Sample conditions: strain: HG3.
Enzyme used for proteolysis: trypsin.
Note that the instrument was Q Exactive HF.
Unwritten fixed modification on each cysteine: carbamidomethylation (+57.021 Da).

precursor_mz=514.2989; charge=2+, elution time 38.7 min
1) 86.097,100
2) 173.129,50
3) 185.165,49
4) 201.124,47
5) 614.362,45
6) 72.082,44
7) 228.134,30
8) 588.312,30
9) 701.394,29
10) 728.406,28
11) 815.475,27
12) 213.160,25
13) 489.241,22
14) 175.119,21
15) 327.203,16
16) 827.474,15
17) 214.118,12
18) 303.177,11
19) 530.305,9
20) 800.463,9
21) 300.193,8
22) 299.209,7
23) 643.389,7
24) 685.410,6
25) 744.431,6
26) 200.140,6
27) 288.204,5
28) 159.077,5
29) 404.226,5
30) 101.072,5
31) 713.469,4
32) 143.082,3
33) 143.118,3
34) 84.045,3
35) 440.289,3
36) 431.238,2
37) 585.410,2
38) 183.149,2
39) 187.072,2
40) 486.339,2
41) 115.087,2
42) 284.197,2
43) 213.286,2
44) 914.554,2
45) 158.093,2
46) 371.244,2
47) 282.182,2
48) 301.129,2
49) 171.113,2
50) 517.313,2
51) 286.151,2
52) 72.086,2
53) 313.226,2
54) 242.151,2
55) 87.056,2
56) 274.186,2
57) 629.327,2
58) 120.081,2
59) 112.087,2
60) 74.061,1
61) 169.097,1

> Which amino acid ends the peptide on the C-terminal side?
Arginine (R)

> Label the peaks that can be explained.
- 175.119: y1+
- 303.177: y2+
- 404.226: y3+
- 517.313: y4+
- 614.362: y5+
- 728.406: y6+
- 827.474: y7+
- 201.124: b2+
- 300.193: b3+
- 158.093: y1-NH3+
- 286.151: y2-NH3+
- 282.182: b3-H2O+
- 173.129: a2+
- 185.165: internal-LV-CO
- 213.160: internal-LV
- 214.118: internal-VN
- 72.082: immonium V
- 74.061: immonium T
- 84.045: immonium Q-NH3
- 86.097: immonium L/I
- 87.056: immonium N
- 101.072: immonium Q
- 112.087: immonium R-NH3

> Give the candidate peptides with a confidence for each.
1. SLVNPITQR - 99%
Looks chimeric with: GGIVIVGEGAR [z=2] - b3+ 228.134, b4+ 327.203, b5+ 440.289, y5+ 489.241, y6+ 588.312, y7+ 701.394, y8+ 800.463